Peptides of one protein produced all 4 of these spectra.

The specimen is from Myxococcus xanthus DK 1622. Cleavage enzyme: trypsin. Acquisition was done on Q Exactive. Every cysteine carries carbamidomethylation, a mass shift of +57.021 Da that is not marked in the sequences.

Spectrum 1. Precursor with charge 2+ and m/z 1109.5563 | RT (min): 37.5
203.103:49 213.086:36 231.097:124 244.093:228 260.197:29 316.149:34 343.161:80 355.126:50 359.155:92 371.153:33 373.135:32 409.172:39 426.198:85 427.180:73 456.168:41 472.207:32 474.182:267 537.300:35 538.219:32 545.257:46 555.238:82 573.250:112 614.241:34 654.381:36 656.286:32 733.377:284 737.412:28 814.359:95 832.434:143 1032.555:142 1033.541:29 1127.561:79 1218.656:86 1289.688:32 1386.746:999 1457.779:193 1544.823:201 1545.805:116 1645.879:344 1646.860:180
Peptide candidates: {"TEQDVTSAPASVTVVTQEDLK": "99%"}
Peak annotations:
a2	203.103
b2-H2O	213.086
b2	231.097
QD internal	244.093
y2	260.197
DVT internal	316.149
QDV internal	343.161
EQD-H2O internal	355.126
b3	359.155
EQD internal	373.135
b4-H2O	456.168
EQDV internal	472.207
b4	474.182
a5	545.257
b5-H2O	555.238
b5	573.250
b6-H2O	656.286
y6	733.377
b8-H2O	814.359
y7	832.434
y9	1032.555
y11	1218.656
y12	1289.688
y13	1386.746
y14	1457.779
y15	1544.823
y16	1645.879

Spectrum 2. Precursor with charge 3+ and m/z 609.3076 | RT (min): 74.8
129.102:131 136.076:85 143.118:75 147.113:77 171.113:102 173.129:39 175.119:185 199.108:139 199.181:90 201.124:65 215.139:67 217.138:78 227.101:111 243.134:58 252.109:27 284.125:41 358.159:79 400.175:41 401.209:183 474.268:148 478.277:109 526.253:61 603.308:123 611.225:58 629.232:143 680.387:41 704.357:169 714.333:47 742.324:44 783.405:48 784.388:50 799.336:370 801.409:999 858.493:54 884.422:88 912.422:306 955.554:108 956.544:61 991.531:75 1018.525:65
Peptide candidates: {"HNDFDIGLIPTEGIER": "99%"}
Peak annotations:
IG-CO internal	143.118
IG internal	171.113
y1	175.119
PT internal	199.108
IE-CO internal	215.139
IE internal	243.134
b2	252.109
b7²⁺	400.175
y7²⁺	401.209
y4	474.268
y5	603.308
b5-H2O	611.225
b5	629.232
y6	704.357
y7-H2O	783.405
y7-NH3	784.388
b7	799.336
y7	801.409
a8	884.422
b8	912.422

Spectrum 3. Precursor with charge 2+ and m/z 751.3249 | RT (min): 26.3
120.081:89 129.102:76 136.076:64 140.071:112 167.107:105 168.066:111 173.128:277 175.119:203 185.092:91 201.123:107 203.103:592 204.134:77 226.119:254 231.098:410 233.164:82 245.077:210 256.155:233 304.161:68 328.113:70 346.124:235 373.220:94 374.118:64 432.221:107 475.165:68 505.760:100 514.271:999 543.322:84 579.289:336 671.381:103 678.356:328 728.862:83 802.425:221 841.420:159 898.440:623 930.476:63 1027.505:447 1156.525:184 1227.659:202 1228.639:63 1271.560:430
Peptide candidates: {"TEDEEGYVFQER": "99%"}
Peak annotations:
immonium F	120.081
immonium Y	136.076
y1	175.119
a2	203.103
b2	231.098
ED internal	245.077
y2	304.161
b3-H2O	328.113
b3	346.124
EDE internal	374.118
y3	432.221
b4	475.165
y4	579.289
y5	678.356
y6	841.420
y7	898.440
y9	1156.525
y10	1271.560

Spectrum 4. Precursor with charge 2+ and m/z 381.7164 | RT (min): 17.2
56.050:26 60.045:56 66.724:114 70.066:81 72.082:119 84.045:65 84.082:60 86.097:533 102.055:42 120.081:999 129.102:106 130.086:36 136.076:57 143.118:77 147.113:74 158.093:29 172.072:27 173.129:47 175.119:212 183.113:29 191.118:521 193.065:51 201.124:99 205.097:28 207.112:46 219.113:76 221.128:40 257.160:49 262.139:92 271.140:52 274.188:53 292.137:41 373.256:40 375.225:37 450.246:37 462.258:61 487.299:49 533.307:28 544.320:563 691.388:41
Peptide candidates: {"AFGNVVR": "99%"}
Peak annotations:
immonium V	72.082
immonium F	120.081
y1-NH3	158.093
GN internal	172.072
y1	175.119
a2	191.118
FG internal	205.097
b2	219.113
y2-NH3	257.160
GNV internal	271.140
y2	274.188
y3	373.256
y4	487.299
y5	544.320
y6	691.388

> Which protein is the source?
TonB-dependent receptor (MXAN_6911, Q1CX48).

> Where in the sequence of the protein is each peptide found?
TEQDVTSAPASVTVVTQEDLK (47-67), HNDFDIGLIPTEGIER (124-139), AFGNVVR (545-551), TEDEEGYVFQER (641-652).

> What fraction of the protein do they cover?
Covered: 56 of 664 residues = 8%.